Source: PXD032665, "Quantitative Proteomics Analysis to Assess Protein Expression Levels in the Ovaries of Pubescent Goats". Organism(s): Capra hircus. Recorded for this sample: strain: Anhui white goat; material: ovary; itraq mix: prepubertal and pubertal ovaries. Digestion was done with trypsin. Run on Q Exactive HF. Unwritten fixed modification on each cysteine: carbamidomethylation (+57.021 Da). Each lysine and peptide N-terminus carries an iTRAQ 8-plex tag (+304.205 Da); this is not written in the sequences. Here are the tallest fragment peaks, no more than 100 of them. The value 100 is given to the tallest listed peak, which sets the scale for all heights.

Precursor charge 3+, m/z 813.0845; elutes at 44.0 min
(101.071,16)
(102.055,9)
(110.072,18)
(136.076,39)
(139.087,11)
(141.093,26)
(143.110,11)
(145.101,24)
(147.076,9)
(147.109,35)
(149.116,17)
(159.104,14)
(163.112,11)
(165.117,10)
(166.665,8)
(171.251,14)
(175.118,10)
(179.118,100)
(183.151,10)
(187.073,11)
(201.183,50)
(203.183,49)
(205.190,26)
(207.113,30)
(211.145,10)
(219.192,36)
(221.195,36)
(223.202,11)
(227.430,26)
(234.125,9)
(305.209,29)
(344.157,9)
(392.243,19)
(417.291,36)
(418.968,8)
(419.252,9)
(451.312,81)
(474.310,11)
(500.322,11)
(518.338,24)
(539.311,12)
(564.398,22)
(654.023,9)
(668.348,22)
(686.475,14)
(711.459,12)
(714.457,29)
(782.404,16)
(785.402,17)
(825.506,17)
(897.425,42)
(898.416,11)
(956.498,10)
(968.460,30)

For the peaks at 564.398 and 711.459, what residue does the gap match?
The two peaks differ by 147.061; this matches phenylalanine (F), residue mass 147.068.

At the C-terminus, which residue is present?
Lysine, K.

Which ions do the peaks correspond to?
y1 +K (451.312); y2 +L (564.398); y3 +F (711.459); y4 +N (825.506); b1 +S (392.243); b2 +F (539.311); b3 +E (668.348); b4 +N (782.404); b5 +D (897.425); b6 +A (968.460); immonium Q (101.071); immonium E (102.055); whole tag (305.209)

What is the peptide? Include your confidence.
SFENDAQSSDNINFLK [0.99]

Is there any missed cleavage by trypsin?
None.

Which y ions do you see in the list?
y1, y2, y3 and y4.

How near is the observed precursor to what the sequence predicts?
The computed m/z is 813.0867; the error is therefore -2.7 ppm.

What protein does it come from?
phosphatidylinositol-3,4,5-trisphosphate 5-phosphatase (A0A8C2P165), residues 849 to 864; number of other genes with the same peptide: 3.